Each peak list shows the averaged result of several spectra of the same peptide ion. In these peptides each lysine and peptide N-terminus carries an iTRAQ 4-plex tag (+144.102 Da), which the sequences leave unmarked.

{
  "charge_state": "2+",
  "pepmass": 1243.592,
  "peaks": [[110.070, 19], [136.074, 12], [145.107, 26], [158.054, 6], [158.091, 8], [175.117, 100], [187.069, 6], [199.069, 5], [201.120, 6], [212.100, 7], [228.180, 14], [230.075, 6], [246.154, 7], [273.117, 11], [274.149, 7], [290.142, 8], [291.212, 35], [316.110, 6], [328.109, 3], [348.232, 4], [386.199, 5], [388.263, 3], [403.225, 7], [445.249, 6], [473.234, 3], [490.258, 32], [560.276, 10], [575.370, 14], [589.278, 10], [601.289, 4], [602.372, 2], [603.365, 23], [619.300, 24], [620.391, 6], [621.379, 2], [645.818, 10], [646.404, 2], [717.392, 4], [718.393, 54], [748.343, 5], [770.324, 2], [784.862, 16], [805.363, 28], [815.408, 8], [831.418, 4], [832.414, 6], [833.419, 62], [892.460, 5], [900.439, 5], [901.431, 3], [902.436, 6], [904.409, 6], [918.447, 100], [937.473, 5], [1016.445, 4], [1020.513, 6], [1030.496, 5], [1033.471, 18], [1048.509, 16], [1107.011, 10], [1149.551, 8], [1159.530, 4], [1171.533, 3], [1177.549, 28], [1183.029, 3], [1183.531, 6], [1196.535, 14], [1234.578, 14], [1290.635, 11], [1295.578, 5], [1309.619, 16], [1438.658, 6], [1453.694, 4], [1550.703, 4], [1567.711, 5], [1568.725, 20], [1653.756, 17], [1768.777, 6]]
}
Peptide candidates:
1. EGKDDSQELYDIGEESLDR (99%)
Formula: C98[13C]6H164N26[15N]2O42 | Matched intensity: 82% | Stretches of unproven order: G2-K3, S6-Q7
Explained peaks:
| m/z | ion |
|---|---|
| 175.117 | y1 |
| 290.142 | y2 |
| 403.225 | y3 |
| 490.258 | y4 |
| 619.300 | y5 |
| 748.343 | y6 |
| 805.363 | y7 |
| 918.447 | y8 |
| 1033.471 | y9 |
| 1196.535 | y10 |
| 1309.619 | y11 |
| 1438.658 | y12 |
| 1653.756 | y14 |
| 1768.777 | y15 |
| 1107.011 | y18^2 |
| 274.149 | b1 |
| 603.365 | b3 |
| 718.393 | b4 |
| 833.419 | b5 |
| 1048.509 | b7 |
| 1177.549 | b8 |
| 1290.635 | b9 |
| 645.818 | b9^2 |
| 1453.694 | b10 |
| 1568.725 | b11 |
| 784.862 | b11^2 |
| 158.091 | y1-NH3 |
| 273.117 | y2-NH3 |
| 386.199 | y3-NH3 |
| 473.234 | y4-NH3 |
| 601.289 | y5-H2O |
| 900.439 | y8-H2O |
| 1016.445 | y9-NH3 |
| 815.408 | b5-H2O |
| 902.436 | b6-H2O |
| 1030.496 | b7-H2O |
| 1159.530 | b8-H2O |
| 1550.703 | b11-H2O |
| 246.154 | a1 |
| 575.370 | a3 |
| 1020.513 | a7 |
| 1149.551 | a8 |
| 1234.578 | precursor-H2O^2 |
| 187.069 | int(GE) |
| 201.120 | int(SL) |
| 316.110 | int(GEE) |
| 445.249 | int(GKD) |
| 560.276 | int(GKDD) |
| 136.074 | immonium Y |
| 145.107 | tag ion |
| 901.431 | y8-H2O 13C |

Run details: Organism of origin: Plasmodium falciparum. The spectra were recorded with HCD fragmentation.